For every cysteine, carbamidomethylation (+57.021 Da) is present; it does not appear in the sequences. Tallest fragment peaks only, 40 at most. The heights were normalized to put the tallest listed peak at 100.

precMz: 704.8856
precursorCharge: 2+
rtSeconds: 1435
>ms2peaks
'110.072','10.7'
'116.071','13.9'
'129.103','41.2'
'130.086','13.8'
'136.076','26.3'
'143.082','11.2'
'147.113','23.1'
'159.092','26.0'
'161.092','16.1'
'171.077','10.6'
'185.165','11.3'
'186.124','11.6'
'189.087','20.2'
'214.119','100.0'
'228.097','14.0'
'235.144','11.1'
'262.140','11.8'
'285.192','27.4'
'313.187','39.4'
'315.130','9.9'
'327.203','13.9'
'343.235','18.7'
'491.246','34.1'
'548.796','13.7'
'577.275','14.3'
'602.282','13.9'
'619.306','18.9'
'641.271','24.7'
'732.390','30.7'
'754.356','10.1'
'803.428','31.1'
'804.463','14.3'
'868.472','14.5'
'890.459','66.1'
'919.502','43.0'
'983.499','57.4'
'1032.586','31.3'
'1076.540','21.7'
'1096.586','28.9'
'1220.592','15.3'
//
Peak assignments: 110.07 immonium H, 129.10 y1-H2O+, 130.09 y1-NH3+, 147.11 y1+, 186.12 a3+, 214.12 b3+, 285.19 a4+, 313.19 b4+, 343.24 y3+, 548.80 y10++, 868.47 y8+, 919.50 y9-CH4SO+, 983.50 y9+, 1032.59 y10-CH4SO+, 1096.59 y10+
Sequence: GGVVLN(+0.98)GAHM(+15.99)LPVK (confidence 85%)
Calculated mass: 1407.7544 Da

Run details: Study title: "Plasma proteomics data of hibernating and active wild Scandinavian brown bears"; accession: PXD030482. The material is from Ursus arctos arctos. Proteins were cut into peptides with trypsin. Data were collected with HCD fragmentation on Q Exactive HF.